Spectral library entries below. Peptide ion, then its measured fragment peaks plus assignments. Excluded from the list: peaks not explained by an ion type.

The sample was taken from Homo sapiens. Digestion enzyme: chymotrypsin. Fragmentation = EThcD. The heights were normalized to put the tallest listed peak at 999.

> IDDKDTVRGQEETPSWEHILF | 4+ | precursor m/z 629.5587
489.268|575 c4, 573.300|754 c10++, 604.295|507 c5, 637.822|616 c11++, 702.342|675 c12++
784.050|477 b20+++, 801.393|638 c14++, 804.411|470 c7, 915.447|542 z7, 956.969|464 z16++
957.472|670 z16++ 13C, 1002.471|999 c17++
Match probability: 99%

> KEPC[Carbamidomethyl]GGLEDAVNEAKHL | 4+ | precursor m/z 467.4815
286.140|384 int(DAV), 433.238|351 z8++, 452.277|392 z4, 563.282|338 y10++, 581.318|664 z5
584.951|430 c16+++, 587.284|303 c11++, 589.278|355 c5, 640.325|358 z12++, 644.305|771 c12++
646.299|745 c6, 648.334|381 y12++, 648.836|421 y12++ 13C, 676.845|770 y13++, 691.314|304 b13-H2O++
695.362|337 z6, 708.826|573 c13++, 744.344|522 c14++, 861.898|636 z16++, 862.400|999 z16++ 13C
888.426|863 c8, 1003.452|459 c9, 1223.626|345 z11+H, 1723.794|274 z16+H
Match probability: 99%

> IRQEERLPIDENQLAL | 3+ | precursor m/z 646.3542
203.139|121 y2, 287.220|378 c2, 415.279|440 c3, 544.322|999 c4, 673.365|551 c5
755.905|98 c12++, 819.933|688 c13++, 867.963|207 b14++, 876.477|365 c14++, 903.481|166 b15++
904.480|312 z15++, 911.996|818 c15++, 1265.700|468 z11, 1281.721|185 y11, 1394.745|824 z12
1523.788|367 z13, 1638.861|276 c13, 1651.847|365 z14, 1808.957|152 z15+H, 1822.983|98 c15
Match probability: 99%

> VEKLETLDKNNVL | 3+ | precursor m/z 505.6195
374.241|882 c3, 487.325|308 c4, 571.333|557 z5, 594.336|361 c10++, 616.368|813 c5
635.861|193 z11++, 636.362|211 z11++ 13C, 643.866|218 y11++, 644.368|337 y11++ 13C, 651.358|323 c11++
686.361|501 z6, 692.378|232 b12++, 700.382|230 b6, 700.891|999 c12++, 702.379|173 y6
717.415|687 c6, 799.445|659 z7, 830.500|759 c7, 900.493|783 z8, 945.526|568 c8
1029.535|353 z9, 1073.620|437 c9, 1142.619|994 z10, 1158.637|141 y10, 1187.663|434 c10
1271.720|280 z11+H, 1400.768|245 c12, 1401.777|336 c12 13C
Match probability: 99%